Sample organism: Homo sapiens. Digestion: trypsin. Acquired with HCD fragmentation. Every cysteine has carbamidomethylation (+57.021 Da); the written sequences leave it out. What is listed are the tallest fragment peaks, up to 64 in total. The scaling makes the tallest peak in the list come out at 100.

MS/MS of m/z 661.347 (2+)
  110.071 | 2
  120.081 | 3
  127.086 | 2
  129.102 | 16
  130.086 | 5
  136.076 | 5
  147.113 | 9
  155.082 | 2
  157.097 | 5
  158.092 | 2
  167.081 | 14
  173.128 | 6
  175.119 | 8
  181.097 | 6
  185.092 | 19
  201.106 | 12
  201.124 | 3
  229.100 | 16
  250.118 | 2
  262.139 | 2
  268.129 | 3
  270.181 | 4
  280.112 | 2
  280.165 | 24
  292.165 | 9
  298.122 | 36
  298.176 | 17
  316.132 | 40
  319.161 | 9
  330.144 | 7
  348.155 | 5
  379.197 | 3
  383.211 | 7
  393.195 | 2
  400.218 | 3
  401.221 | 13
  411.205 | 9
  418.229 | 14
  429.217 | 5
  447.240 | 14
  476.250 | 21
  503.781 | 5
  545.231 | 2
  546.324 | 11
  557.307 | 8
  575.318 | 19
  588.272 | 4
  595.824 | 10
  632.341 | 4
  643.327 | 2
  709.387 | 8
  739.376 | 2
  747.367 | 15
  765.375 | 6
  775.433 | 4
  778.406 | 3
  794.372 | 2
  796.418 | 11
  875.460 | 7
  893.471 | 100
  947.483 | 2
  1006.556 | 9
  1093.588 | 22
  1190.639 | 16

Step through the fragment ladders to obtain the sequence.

At charge 2+, a precursor m/z of 661.347 gives a neutral mass of 1320.679 Da.

y series from the C-terminal end, starting value H2O + H+ (19.018):
y1 147.113: +128.095 = K
y2 262.139: +115.026 = D
y3 319.161: +57.022 = G
y4 418.229: +99.068 = V
y5 546.324: +128.095 = K
y6 709.387: +163.063 = Y
y7 796.418: +87.031 = S
y8 893.471: +97.053 = P
y9 1006.556: +113.085 = L/I
y10 1093.588: +87.032 = S
y11 1190.639: +97.051 = P
MH+ - last y ion: 131.05 = M

From a start of one proton (1.007), the b ions read from the N-terminal end:
b2 229.100: +228.093 = possibly D + L/I, or E + V, or M + P, or N + N (order not shown)
b3 316.132: +87.032 = S
b4 429.217: +113.085 = L/I

Matched to MPSLPSYKVGDK, 1320.675 Da calc. The mass differences alone cannot distinguish L from I.

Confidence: 0.99
Peaks accounted for: 129.102 = y1-H2O | 130.086 = y1-NH3 | 136.076 = imm Y | 147.113 = y1 | 157.097 = internal VG | 167.081 = internal PS-H2O | 173.128 = internal SL-CO | 185.092 = internal PS | 201.106 = a2 | 201.124 = internal SL | 229.100 = b2 | 262.139 = y2 | 280.165 = internal PSL-H2O | 292.165 = internal YK | 298.122 = b3-H2O | 298.176 = internal PSL | 316.132 = b3 | 319.161 = y3 | 330.144 = internal PSY-H2O | 348.155 = internal PSY | 379.197 = internal SYK | 400.218 = y4-H2O | 401.221 = a4 | 411.205 = b4-H2O | 418.229 = y4 | 429.217 = b4 | 447.240 = y8++ | 476.250 = internal PSYK | 503.781 = y9++ | 546.324 = y5 | 575.318 = internal PSYKV | 595.824 = y11++ | 632.341 = internal PSYKVG | 709.387 = y6 | 778.406 = y7-H2O | 796.418 = y7 | 875.460 = y8-H2O | 893.471 = y8 | 1006.556 = y9 | 1093.588 = y10 | 1190.639 = y11